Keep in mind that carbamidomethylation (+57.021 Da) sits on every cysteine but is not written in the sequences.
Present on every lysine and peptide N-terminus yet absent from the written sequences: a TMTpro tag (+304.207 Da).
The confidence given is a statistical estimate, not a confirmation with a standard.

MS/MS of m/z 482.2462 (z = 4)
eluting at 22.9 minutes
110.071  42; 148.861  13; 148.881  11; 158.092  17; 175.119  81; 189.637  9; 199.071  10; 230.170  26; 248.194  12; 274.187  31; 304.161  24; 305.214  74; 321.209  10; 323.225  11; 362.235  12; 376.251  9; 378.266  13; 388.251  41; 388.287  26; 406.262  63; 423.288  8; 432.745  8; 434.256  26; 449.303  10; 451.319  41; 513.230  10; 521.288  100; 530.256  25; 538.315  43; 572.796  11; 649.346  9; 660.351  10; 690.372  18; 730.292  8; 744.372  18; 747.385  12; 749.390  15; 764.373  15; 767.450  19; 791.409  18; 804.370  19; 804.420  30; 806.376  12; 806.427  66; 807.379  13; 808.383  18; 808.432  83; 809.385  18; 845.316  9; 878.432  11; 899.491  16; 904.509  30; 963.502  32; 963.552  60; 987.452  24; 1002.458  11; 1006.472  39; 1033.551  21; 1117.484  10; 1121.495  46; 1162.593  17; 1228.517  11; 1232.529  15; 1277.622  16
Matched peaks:
* 110.071 = imm H
* 305.214 = intact tag
* 378.266 = a1
* 406.262 = b1
* 451.319 = y1
* 521.288 = b2
* 572.796 = y6-H2O^2+
* 649.346 = b3
* 764.373 = b4
* 767.450 = y3
* 904.509 = y4
* 1033.551 = y5
* 1162.593 = y6
* 1277.622 = y7
Peptide matches:
1. TDQDEEHCRK (99%)
Mods: only the fixed ones | Calculated mass: 1924.9558 Da | Precursor error: -0.1 ppm | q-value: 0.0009 | Observed mass: 1924.956 Da

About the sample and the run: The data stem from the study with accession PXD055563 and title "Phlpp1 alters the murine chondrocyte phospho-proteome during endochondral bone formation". Source organism: Mus musculus. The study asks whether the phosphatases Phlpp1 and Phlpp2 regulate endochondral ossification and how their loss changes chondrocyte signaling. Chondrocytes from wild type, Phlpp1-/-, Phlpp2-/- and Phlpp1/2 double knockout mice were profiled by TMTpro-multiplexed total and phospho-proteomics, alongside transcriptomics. Digestion was done with trypsin. Instrument | Orbitrap Fusion Lumos.